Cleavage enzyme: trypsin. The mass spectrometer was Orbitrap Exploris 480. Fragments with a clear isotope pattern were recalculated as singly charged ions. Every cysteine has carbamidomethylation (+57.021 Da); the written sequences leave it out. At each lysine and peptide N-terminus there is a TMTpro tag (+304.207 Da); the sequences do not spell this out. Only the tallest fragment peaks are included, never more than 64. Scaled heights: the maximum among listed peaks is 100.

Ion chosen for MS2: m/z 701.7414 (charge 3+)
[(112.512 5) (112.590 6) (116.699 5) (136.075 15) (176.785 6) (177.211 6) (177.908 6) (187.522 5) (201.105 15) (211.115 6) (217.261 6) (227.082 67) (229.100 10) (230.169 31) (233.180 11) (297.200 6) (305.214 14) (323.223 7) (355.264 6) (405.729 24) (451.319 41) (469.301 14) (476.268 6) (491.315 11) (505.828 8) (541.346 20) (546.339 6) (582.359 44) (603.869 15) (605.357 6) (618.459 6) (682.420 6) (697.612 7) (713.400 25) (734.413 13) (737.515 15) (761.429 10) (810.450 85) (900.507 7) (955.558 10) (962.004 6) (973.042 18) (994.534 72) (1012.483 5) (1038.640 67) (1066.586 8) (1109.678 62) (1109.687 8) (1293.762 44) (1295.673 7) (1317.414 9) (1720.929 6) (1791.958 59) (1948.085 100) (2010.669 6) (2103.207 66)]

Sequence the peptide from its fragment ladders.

A neutral mass of 2102.202 Da follows from the precursor at m/z 701.7414 with charge 3+.

y ladder from the C-terminus, baseline water + proton = 19.018:
y1 451.319: +432.301 = K(+304.21)
y2 582.359: +131.040 = M
y3 713.400: +131.041 = M
y4 810.450: +97.050 = P
y6 994.534: +184.084 = a gap that may be P + S (this step gives no order)
y? 1295.673: +301.139 = an unread stretch
Step from the last y ion to MH+: 807.54 = a gap that may be A + K(+304.21), after taking off the terminal +304.21 (this step gives no order)

Start at 1.007 (a proton) and follow the b series from the N-terminus:
b1 737.515: +736.508 = K(+304.21) with the terminal +304.21
b? 1038.640: +301.125 = a gap that may be D + W (this step gives no order)
b? 1109.678: +71.038 = A
b? 1293.762: +184.084 = a gap that may be P + S (this step gives no order)

b 737.515 plus y 1295.673 differs from the neutral mass plus two protons by 71.03 = A
b 1038.640 plus y 1295.673 differs from the neutral mass plus two protons by 230.10 = a gap that may be E + T, or M + V (this step gives no order)

Sequence with mass gaps: KA[gap 230.10]A[gap 184.084]PMMK.

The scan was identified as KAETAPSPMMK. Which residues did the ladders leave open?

The gap of 230.10 is ET, calculated 230.090.
The gap of 184.084 is PS, calculated 184.085.
The whole peptide comes to 2102.205 Da, against 2102.202 measured.

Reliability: firm
Ion assignments: 451.319: y1 | 582.359: y2 | 713.400: y3 | 810.450: y4 | 405.729: y4^2 | 994.534: y6 | 1295.673: y9 | 737.515: b1 | 469.301: b3^2 | 1038.640: b4 | 1109.678: b5 | 603.869: b6^2 | 1293.762: b7 | 761.429: b9^2 | 546.339: b5-H2O^2 | 2103.207: prec | 201.105: int. PM-CO | 229.100: int. PM | 305.214: whole tag